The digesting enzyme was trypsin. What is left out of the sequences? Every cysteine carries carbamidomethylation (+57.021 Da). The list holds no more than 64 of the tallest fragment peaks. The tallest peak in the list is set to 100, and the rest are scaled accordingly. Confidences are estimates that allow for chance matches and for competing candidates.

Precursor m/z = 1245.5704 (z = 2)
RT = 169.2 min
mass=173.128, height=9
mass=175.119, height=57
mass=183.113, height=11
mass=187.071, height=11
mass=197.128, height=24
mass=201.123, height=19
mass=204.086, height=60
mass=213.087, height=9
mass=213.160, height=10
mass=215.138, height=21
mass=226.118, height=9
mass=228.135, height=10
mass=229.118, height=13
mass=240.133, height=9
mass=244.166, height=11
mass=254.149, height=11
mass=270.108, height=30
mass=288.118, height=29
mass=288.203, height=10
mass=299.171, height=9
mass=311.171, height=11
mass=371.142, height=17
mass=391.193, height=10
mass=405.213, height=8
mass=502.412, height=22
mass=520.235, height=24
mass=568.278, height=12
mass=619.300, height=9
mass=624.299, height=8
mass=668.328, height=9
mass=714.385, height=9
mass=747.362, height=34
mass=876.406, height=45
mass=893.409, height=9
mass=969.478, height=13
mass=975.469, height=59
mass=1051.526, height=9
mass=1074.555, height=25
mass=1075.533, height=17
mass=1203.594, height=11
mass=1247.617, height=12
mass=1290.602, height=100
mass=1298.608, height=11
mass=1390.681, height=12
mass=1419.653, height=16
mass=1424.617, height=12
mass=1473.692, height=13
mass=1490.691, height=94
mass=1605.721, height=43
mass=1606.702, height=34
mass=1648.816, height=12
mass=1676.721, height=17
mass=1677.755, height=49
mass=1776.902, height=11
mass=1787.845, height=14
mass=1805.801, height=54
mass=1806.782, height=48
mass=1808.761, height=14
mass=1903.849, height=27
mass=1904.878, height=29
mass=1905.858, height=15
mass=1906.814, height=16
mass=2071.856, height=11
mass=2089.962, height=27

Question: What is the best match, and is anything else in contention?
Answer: GETLGQVEADAESEVVEQVESER
P(correct): 99%
Other possibilities: nothing close

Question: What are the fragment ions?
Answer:
- 175.119: y1
- 187.071: b2
- 197.128: TL-H2O internal
- 201.123: VE-CO internal
- 215.138: TL internal
- 228.135: QV internal
- 229.118: VE internal
- 270.108: b3-H2O
- 288.118: b3
- 299.171: LGQ internal
- 391.193: y3
- 520.235: y4
- 568.278: b6-H2O
- 619.300: y5
- 668.328: b7-NH3
- 747.362: y6
- 876.406: y7
- 975.469: y8
- 1203.594: y10
- 1290.602: y11
- 1419.653: y12
- 1490.691: y13
- 1605.721: y14
- 1805.801: y16
- 1904.878: y17
- 2089.962: y19

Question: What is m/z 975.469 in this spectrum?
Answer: m/z 975.469, ion y8, the last 8 residues (VEQVESER), charge 1+.

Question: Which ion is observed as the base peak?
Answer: What appears at m/z 1290.602 is y11, namely the last 11 residues (SEVVEQVESER), charge 1+.

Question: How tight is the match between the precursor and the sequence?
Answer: Against the calculated m/z of 1245.5775, the error is -5.7 ppm.

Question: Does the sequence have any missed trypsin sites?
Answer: No missed cleavages.